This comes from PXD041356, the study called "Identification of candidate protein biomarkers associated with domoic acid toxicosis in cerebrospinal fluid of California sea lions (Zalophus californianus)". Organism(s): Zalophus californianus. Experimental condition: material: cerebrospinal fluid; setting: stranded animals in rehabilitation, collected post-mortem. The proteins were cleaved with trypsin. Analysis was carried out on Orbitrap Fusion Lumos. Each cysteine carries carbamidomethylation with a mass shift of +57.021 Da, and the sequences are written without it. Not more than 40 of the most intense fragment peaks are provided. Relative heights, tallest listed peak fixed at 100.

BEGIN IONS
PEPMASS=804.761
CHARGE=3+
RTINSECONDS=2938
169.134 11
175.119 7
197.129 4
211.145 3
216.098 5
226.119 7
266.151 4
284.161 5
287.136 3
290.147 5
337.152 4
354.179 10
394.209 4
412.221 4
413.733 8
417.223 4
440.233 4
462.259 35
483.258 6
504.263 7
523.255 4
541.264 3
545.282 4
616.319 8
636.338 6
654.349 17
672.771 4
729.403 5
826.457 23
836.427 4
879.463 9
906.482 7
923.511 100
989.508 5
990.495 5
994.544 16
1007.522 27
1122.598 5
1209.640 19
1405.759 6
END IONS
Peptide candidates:
#1 LPSPTSAPQQPVSQAPPLAQGQGR [99%]
Calculated mass: 2411.2557 Da
Intensity explained: 93%
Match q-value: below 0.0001
Source protein: Synapsin-1 (SYN1, A0A6J2E2W3)
Location: 508-531
Species: Zalophus californianus
Observed mass: 2411.261 Da
What each peak is: 175.119 (y1), 417.223 (y4), 545.282 (y5), 616.319 (y6), 729.403 (y7), 826.457 (y8), 413.733 (y8^2), 923.511 (y9), 462.259 (y9^2), 994.544 (y10), 1122.598 (y11), 1209.640 (y12), 1405.759 (y14), 211.145 (b2), 654.349 (b7), 879.463 (b9), 1007.522 (b10), 906.482 (y9-NH3), 636.338 (b7-H2O), 989.508 (b10-H2O), 990.495 (b10-NH3), 169.134 (internal PV-CO), 197.129 (internal PV), 216.098 (internal SQ), 226.119 (internal PQ), 266.151 (internal APP), 284.161 (internal PVS), 287.136 (internal SQA), 354.179 (internal PQQ), 394.209 (internal QAPP), 412.221 (internal QPVS), 483.258 (internal PVSQA), 541.264 (internal PSPTSA)